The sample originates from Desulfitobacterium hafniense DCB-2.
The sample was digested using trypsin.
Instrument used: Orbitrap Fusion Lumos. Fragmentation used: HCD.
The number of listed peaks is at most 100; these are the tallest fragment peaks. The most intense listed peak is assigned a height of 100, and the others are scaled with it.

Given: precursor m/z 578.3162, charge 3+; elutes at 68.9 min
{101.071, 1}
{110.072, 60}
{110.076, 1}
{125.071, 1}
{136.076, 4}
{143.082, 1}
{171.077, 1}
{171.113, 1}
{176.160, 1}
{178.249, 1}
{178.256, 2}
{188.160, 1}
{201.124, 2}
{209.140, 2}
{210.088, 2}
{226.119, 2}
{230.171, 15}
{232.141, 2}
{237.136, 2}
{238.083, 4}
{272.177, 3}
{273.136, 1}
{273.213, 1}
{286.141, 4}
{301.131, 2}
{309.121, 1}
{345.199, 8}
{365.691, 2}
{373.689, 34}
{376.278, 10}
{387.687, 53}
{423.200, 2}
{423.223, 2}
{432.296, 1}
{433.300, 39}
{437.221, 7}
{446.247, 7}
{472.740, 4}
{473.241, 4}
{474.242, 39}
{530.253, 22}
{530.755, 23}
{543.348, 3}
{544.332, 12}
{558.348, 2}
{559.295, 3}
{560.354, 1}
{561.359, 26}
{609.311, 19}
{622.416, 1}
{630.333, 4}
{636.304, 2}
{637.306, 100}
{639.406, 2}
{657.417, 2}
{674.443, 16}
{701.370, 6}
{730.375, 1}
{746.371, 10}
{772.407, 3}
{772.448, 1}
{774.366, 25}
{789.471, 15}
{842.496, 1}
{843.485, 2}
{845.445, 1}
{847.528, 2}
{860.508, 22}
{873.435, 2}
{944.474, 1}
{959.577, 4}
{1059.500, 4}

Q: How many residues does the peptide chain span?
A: 11 residues long.

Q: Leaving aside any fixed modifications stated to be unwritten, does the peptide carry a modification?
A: Yes. Modification(s): a TMT 6/10/11-plex tag on the N-terminus and a TMT 6/10/11-plex tag on K11.

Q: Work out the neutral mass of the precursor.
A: 1731.927 Da, where the mass equals 3 times (m/z − 1.00728).

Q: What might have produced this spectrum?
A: (tmt)-DEYHVADLQGK(tmt) [very strong, 99%]

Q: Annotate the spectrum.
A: 376.278 y1, 433.300 y2, 561.359 y3, 674.443 y4, 789.471 y5, 860.508 y6, 959.577 y7, 345.199 b1, 474.242 b2, 637.306 b3, 774.366 b4, 387.687 b4²⁺, 873.435 b5, 437.221 b5²⁺, 944.474 b6, 472.740 b6²⁺, 1059.500 b7, 530.253 b7²⁺, 543.348 y3-H2O, 544.332 y3-NH3, 657.417 y4-NH3, 772.448 y5-NH3, 842.496 y6-H2O, 843.485 y6-NH3, 446.247 a2, 609.311 a3, 746.371 a4, 845.445 a5, 171.113 int. VA, 209.140 int. HV-CO, 237.136 int. HV, 273.136 int. YH-CO, 286.141 int. VAD, 301.131 int. YH, 423.200 int. HVAD, 101.071 imm. Q, 110.072 imm. H, 136.076 imm. Y, 230.171 tag ion, 473.241 b6²⁺ iso1, 530.755 b7²⁺ iso1

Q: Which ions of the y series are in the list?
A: y1, y2, y3, y4, y5, y6 and y7.

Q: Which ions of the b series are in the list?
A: b1, b2, b3, b4, b5, b6 and b7.

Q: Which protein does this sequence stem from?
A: Trigger factor 1 (tig1, Q24SJ8), residues 221 to 231.